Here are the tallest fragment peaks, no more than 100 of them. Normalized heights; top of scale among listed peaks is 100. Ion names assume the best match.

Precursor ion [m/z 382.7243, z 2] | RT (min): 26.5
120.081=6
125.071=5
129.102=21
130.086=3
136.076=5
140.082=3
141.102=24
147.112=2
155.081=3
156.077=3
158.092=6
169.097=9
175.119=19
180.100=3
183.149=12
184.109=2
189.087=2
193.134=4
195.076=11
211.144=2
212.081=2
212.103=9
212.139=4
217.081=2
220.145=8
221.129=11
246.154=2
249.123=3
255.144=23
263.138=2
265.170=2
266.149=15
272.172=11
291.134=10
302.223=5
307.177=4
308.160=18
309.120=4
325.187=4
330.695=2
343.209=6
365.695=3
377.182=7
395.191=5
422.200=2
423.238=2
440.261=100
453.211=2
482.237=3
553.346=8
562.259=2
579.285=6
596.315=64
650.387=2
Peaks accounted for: {"y1": 175.12, "y2": 246.15, "y3": 343.21, "y4": 440.26, "y5": 553.35, "b2": 212.10, "b3": 325.19, "y1-NH3": 158.09, "y4-NH3": 423.24, "b2-NH3": 195.08, "b3-H2O": 307.18, "b3-NH3": 308.16, "a2": 184.11, "int(PPA)": 266.15}
Candidates, best first:
* NPLPPAR [0.70]
Neutral mass: 763.434 Da

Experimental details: The sample: material: conidial surface peptides (trypsin shaving); medium: potato dextrose agar. Digestion of the proteins employed trypsin. The instrument used was Q Exactive HF.